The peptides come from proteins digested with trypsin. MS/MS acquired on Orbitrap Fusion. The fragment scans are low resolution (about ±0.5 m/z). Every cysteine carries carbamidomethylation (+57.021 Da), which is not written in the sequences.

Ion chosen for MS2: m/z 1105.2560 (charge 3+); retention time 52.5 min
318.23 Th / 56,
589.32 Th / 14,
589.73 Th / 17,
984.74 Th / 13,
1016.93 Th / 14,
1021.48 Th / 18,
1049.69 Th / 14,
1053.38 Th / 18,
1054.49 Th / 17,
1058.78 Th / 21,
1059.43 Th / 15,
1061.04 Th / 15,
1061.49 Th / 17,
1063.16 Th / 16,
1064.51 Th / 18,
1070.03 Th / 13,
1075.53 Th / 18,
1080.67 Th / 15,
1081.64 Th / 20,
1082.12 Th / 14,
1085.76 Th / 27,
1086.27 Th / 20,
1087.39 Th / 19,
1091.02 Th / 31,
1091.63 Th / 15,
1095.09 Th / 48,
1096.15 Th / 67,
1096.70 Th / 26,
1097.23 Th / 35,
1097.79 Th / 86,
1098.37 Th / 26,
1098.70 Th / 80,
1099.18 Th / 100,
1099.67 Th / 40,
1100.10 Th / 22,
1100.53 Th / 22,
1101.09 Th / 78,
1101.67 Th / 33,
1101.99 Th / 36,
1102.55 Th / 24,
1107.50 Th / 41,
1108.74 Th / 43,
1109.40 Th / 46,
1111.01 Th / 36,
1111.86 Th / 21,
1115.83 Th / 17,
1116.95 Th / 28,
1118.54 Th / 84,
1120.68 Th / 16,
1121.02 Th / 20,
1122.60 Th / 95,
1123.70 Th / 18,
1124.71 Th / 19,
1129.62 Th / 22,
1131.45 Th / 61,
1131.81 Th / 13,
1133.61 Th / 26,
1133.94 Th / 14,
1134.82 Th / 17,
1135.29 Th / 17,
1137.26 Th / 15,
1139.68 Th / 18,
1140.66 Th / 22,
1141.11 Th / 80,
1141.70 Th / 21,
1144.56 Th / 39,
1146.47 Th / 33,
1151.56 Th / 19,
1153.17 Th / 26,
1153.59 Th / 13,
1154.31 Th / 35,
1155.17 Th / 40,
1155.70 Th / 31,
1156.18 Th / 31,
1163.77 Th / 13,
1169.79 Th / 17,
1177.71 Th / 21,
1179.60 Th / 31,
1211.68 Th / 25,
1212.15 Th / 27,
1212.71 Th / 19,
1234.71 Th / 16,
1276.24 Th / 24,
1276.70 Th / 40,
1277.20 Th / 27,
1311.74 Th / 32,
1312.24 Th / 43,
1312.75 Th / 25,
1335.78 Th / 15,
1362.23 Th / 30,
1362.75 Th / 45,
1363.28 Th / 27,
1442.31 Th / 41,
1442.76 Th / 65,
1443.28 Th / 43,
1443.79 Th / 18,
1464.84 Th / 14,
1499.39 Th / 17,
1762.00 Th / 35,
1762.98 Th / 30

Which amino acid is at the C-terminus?
Arginine [R].

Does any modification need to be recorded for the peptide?
No, nothing to report.

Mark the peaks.
b3	318.23
y11 2+	589.32
y10	1080.67
b21-H2O 2+	1108.74
b10	1118.54
y22 2+	1155.17
y11	1177.71
y23 2+	1212.15
y12	1234.71
y24 2+	1276.24
y25 2+	1311.74
y13	1335.78
y26 2+	1362.23
y27 2+	1442.31
y14	1464.84
y17	1762.00
y17 13C	1762.98

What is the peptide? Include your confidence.
GLFICTAELLPLSHPTVETGPPGPEVIELAR
How sure: high, 99%